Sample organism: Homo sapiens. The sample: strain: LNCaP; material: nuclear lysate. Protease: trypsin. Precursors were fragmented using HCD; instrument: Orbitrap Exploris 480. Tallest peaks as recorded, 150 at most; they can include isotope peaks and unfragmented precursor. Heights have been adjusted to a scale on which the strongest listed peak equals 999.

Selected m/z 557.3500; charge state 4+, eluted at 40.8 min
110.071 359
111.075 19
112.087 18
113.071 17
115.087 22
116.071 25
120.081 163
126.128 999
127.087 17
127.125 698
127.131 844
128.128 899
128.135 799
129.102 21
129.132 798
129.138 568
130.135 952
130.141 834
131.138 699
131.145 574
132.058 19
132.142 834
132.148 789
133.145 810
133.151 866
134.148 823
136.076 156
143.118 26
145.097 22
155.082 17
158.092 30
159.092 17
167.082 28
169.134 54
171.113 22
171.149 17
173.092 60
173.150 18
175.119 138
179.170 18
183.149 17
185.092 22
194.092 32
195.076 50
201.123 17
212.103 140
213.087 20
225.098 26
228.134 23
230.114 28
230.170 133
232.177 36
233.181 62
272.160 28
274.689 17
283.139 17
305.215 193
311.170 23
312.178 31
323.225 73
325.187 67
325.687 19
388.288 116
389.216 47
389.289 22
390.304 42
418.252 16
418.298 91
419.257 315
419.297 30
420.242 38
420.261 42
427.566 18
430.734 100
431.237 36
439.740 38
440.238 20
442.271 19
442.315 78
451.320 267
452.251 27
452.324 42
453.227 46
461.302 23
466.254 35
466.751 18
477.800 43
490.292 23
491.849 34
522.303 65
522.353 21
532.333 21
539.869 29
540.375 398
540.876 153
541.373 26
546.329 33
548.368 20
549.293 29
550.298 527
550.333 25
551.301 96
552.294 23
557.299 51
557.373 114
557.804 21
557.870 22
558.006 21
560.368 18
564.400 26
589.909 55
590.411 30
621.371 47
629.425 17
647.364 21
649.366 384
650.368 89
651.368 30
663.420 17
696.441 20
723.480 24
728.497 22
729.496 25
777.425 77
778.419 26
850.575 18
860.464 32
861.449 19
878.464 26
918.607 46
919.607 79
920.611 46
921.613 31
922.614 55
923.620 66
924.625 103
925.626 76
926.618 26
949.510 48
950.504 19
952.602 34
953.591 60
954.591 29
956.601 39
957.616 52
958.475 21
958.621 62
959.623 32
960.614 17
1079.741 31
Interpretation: [+304.2071]-NMVQTAVVPVK[+304.2071]K[+304.2071]
Confidence: confident
PTMs: a TMTpro tag on the N-terminus, a TMTpro tag on K11 and a TMTpro tag on K12
Molecular formula: C82[13C]21H179N19[15N]6O25S
Theoretical neutral mass: 2225.3751 Da
Intensity explained: 78%
Neutral mass: 2225.371 Da
Matched peaks: 126.128 reporter ion, 130.135 reporter ion, 128.128 reporter ion, 133.151 reporter ion, 127.131 reporter ion, 130.141 reporter ion, 132.142 reporter ion, 134.148 reporter ion, 133.145 reporter ion, 128.135 reporter ion, 129.132 reporter ion, 132.148 reporter ion, 131.138 reporter ion, 127.125 reporter ion, 131.145 reporter ion, 129.138 reporter ion, 550.298 b2+, 540.375 y4++, 649.366 b3+, 419.257 b1+, 451.320 y1+, 305.215 whole tag, 540.876 y4++ iso1, 551.301 b2+ iso1, 650.368 b3+ iso1, 442.315 y2++, 777.425 b4+, 522.303 a2+, 589.909 y5++, 949.510 b6+, 621.371 a3+, 452.324 y1+ iso1, 420.261 b1+ iso1, 491.849 y3++, 860.464 b5-H2O+, 1079.741 y4+, 590.411 y5++ iso1, 651.368 b3+ iso2, 272.160 internal-TAV, 541.373 y4++ iso2, 878.464 b5+, 728.497 internal-VPVK[+304.2071], 861.449 b5-NH3+